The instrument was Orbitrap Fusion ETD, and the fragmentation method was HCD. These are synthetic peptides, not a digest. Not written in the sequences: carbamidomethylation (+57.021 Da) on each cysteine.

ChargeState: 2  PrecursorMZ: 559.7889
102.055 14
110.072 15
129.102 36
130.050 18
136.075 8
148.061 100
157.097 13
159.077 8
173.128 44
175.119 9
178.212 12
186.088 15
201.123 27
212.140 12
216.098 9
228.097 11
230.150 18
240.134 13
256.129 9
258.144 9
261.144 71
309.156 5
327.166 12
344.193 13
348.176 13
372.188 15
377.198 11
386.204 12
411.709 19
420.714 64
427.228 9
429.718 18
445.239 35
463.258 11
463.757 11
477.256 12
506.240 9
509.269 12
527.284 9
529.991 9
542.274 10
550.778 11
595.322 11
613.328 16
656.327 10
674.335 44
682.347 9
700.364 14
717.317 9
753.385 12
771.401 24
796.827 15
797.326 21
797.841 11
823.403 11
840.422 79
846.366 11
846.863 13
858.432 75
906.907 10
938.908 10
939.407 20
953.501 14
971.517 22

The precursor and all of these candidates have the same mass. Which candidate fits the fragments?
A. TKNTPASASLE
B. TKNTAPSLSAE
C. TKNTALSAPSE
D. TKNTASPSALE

A. Tally of matched b and y ions: 16 for A, 10 for B, 7 for C and 11 for D.

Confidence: 99%
Identified fragments: 102.055 imm E, 130.050 y1-H2O, 148.061 y1, 159.077 internal-AS, 173.128 internal-SL-CO, 201.123 internal-SL, 212.140 b2-H2O, 216.098 internal-NT, 230.150 b2, 256.129 internal-PAS, 261.144 y2, 327.166 b3-NH3, 344.193 b3, 348.176 y3, 377.198 b8-H2O 2+, 386.204 b8 2+, 420.714 b9-H2O 2+, 427.228 b4-H2O, 429.718 b9 2+, 445.239 b4, 477.256 b10-H2O 2+, 506.240 y5, 509.269 y10 2+, 527.284 internal-PASASL, 550.778 p-H2O 2+, 595.322 b6-H2O, 613.328 b6, 656.327 y7-H2O, 674.335 y7, 682.347 b7-H2O, 700.364 b7, 753.385 b8-H2O, 771.401 b8, 840.422 b9-H2O, 858.432 b9, 953.501 b10-H2O, 971.517 b10